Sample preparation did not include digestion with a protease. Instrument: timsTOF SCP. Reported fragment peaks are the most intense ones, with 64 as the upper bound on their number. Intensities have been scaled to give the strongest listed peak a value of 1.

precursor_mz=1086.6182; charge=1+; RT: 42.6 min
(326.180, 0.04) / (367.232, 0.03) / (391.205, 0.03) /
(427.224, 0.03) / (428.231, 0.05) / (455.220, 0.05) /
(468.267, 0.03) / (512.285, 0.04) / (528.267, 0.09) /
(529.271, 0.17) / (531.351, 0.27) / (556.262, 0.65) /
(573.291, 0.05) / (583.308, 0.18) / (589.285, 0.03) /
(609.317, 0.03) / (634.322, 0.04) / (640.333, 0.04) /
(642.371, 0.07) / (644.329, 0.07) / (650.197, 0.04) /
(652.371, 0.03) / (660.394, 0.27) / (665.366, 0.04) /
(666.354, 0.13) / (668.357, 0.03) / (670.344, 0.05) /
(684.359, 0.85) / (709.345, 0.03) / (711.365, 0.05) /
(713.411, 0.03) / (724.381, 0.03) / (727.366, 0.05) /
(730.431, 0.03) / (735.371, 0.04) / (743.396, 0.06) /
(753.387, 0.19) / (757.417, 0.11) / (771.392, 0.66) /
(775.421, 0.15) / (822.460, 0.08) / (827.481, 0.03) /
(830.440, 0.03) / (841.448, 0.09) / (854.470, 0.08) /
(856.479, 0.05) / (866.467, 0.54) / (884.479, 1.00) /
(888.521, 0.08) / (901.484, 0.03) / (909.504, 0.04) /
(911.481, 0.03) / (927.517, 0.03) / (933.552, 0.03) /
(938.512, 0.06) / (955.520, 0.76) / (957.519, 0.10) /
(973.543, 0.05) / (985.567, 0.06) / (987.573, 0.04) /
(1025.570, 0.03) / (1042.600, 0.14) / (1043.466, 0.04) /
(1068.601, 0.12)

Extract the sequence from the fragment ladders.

The precursor sits at m/z 1086.6182 with charge 1+, so the neutral mass is 1085.611 Da.

From a start of water plus a proton (19.018), the y ions read from the C-terminal end:
y ion 531.351: +512.333 = a gap that this step does not resolve
y ion 660.394: +129.043 = E
y ion 775.421: +115.027 = D
y ion 888.521: +113.100 = L/I
y ion 985.567: +97.046 = P
Delta mass, final y ion to intact peptide (MH+): 101.05 = T

Starting from a proton (1.007), the b series reads from the N-terminus:
b ion 427.224: +426.217 = a gap that this step does not resolve
b ion 556.262: +129.038 = E
b ion 684.359: +128.097 = K
b ion 771.392: +87.033 = S
b ion 884.479: +113.087 = L/I
b ion 955.520: +71.041 = A
What is left from the last b ion to MH+ less water: 113.09 = L/I

The matching sequence is TPLDEKSLAL, which has a calculated mass of 1085.597 Da. Telling L from I takes more than these masses.

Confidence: near certain, 99%
Peak labels: 427.224 b4; 455.220 int PLDE; 528.267 a5; 531.351 y5; 556.262 b5; 583.308 int PLDEK; 660.394 y6; 666.354 b6-H2O; 670.344 int PLDEKS; 684.359 b6; 743.396 a7; 753.387 b7-H2O; 757.417 y7-H2O; 771.392 b7; 775.421 y7; 856.479 a8; 866.467 b8-H2O; 884.479 b8; 888.521 y8; 927.517 a9; 955.520 b9; 985.567 y9; 1068.601 prec-H2O